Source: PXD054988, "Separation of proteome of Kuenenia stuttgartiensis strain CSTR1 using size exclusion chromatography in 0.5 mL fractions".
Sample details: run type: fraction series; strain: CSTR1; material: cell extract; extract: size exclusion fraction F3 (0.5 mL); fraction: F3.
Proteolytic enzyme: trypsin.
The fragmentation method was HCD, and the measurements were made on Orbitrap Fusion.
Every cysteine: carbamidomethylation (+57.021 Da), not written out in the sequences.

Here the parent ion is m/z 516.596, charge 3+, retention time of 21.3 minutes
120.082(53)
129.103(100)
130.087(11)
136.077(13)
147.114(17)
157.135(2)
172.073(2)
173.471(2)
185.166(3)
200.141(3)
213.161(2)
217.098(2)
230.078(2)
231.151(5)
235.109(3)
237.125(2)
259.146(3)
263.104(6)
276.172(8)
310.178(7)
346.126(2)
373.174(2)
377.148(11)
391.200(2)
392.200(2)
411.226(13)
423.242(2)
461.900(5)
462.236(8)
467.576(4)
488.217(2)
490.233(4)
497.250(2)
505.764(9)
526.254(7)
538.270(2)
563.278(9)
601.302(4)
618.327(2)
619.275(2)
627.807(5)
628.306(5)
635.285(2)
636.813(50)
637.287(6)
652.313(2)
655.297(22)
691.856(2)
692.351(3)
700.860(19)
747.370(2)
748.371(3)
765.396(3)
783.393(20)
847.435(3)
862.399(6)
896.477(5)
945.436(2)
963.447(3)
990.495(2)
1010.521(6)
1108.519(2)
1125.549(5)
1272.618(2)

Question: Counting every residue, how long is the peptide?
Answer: The peptide has 12 residues.

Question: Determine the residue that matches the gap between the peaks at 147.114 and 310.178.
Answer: The interval measures 163.064 and matches tyrosine (Y), residue mass 163.063.

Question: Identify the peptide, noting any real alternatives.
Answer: FKFDNLKEDTYK
How sure: very strong, 99%
Competing matches: nothing close

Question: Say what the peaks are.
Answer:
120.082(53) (imm F)
129.103(100) (y1-H2O)
130.087(11) (y1-NH3)
136.077(13) (imm Y)
147.114(17) (y1)
157.135(2) (n/a)
172.073(2) (n/a)
173.471(2) (n/a)
185.166(3) (n/a)
200.141(3) (n/a)
213.161(2) (n/a)
217.098(2) (n/a)
230.078(2) (int. DN)
231.151(5) (n/a)
235.109(3) (int. FD-CO)
237.125(2) (n/a)
259.146(3) (b2-NH3)
263.104(6) (int. FD)
276.172(8) (b2)
310.178(7) (y2)
346.126(2) (int. EDT)
373.174(2) (int. KED)
377.148(11) (int. FDN)
391.200(2) (int. KFD)
392.200(2) (y6++)
411.226(13) (y3)
423.242(2) (b3)
461.900(5) (n/a)
462.236(8) (n/a)
467.576(4) (y11+++)
488.217(2) (n/a)
490.233(4) (int. FDNL)
497.250(2) (y8-NH3++)
505.764(9) (y8++)
526.254(7) (y4)
538.270(2) (b4)
563.278(9) (y9++)
601.302(4) (n/a)
618.327(2) (n/a)
619.275(2) (n/a)
627.807(5) (y10-H2O++)
628.306(5) (y10-H2O++ isotope)
635.285(2) (b5-NH3)
636.813(50) (y10++)
637.287(6) (y5-H2O)
652.313(2) (b5)
655.297(22) (y5)
691.856(2) (y11-H2O++)
692.351(3) (y11-NH3++)
700.860(19) (y11++)
747.370(2) (n/a)
748.371(3) (b6-NH3)
765.396(3) (b6)
783.393(20) (y6)
847.435(3) (n/a)
862.399(6) (n/a)
896.477(5) (y7)
945.436(2) (n/a)
963.447(3) (n/a)
990.495(2) (n/a)
1010.521(6) (y8)
1108.519(2) (y9-NH3)
1125.549(5) (y9)
1272.618(2) (y10)